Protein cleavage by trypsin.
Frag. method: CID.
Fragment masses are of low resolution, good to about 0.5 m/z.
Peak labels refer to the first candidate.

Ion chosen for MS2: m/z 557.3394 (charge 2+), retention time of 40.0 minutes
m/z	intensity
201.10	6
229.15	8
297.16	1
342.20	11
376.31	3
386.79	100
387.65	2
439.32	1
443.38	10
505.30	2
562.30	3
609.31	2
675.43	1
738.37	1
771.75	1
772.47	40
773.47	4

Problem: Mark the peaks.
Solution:
386.79 y5++
772.47 y5+
342.20 b3+
443.38 y6++
229.15 b2+
201.10 a2+
773.47 y5+ isotope
562.30 y3+
376.31 y1+
505.30 y2+
609.31 b6+
738.37 b7+
675.43 y4+
439.32 b4+

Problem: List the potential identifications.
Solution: DIIPLGEK(tmt)
How sure: 0.99
Runners-up: none found